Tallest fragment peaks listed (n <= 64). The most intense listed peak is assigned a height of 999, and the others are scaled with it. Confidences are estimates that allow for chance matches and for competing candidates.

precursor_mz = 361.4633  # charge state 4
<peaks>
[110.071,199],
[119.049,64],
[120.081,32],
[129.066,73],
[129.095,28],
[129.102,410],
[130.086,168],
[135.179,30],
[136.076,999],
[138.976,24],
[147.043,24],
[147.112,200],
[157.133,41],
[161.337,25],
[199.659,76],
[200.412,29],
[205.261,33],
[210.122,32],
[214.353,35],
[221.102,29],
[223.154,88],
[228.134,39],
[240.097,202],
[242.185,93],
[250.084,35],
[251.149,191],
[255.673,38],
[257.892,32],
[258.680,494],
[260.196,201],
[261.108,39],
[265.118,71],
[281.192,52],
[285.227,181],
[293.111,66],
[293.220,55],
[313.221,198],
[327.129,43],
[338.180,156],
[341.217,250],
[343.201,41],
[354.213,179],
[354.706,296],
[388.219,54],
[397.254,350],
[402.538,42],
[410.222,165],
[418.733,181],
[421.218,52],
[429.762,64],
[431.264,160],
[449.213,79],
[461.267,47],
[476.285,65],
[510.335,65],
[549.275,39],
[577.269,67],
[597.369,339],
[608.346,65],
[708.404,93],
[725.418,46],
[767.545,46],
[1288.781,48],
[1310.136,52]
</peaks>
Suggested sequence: LKALYEQSLHIK, almost certain, 99%
Chemical formula: C67H111N17O18 | Calculated monoisotopic mass: 1441.8293 Da | Precursor mass error: -3.6 ppm | Matched intensity: 63% | From protein: COP9 signalosome complex subunit 2 (COPS2, P61201) | Species: Homo sapiens | Observed mass: 1441.824 Da | Residues the ladder does not order: L1-K2, L4-Q7
Annotated peaks:
110.071	H immonium
129.102	y1-18
130.086	y1-17
136.076	Y immonium
147.112	y1
223.154	internal LH-28
242.185	b2
251.149	internal LH
255.673	y4(2+)
260.196	y2
265.118	internal YE-28
285.227	a3
293.111	internal YE
313.221	b3
338.180	internal SLH
354.213	y6-18(2+)
354.706	y6-17(2+)
397.254	y3
418.733	y7-18(2+)
476.285	internal KALY
510.335	y4
597.369	y5
708.404	y6-17

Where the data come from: The sample was obtained from Homo sapiens. Proteolysis was carried out with trypsin. Peptide fragmentation: HCD.